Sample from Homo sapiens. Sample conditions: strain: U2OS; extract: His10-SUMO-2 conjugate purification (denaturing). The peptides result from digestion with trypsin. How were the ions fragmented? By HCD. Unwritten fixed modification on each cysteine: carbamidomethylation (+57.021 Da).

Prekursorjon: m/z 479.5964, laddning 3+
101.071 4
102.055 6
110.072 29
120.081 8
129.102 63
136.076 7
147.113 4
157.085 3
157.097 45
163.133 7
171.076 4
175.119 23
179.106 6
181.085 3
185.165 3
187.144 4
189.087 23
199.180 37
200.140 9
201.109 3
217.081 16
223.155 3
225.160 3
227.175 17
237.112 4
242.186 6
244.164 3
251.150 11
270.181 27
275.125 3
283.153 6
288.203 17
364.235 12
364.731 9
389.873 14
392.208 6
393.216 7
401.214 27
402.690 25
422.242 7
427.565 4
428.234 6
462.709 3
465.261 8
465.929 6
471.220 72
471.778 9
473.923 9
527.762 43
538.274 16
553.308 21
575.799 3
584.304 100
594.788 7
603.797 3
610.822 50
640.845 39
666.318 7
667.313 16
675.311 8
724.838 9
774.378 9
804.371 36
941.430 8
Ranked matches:
  [+43.0058]-LILLHHEHPER, probability 0.99
Modified residues: carbamylation on the N-terminus; Precursor mass error: -0.7 ppm; Cleavages seen: 9 of 10; From protein: AT-rich interactive domain-containing protein 1B (ARID1B, Q8NFD5); Precursor neutral mass: 1435.767 Da
Fragment ions:
102.06,imm E
110.07,imm H
129.10,a1
157.10,b1
175.12,y1
199.18,int. IL-CO
201.11,y3²⁺
223.16,int. LH-CO
227.18,int. IL
242.19,a2
251.15,int. LH
270.18,b2
275.13,int. HH
364.24,int. LLH
389.87,y9³⁺
401.21,y3
402.69,y6²⁺
427.57,y10³⁺
462.71,y7-NH3²⁺
471.22,y7²⁺
473.92,prec-NH3³⁺
527.76,y8²⁺
538.27,y4
584.30,y9²⁺
640.85,y10²⁺
667.31,y5
804.37,y6
941.43,y7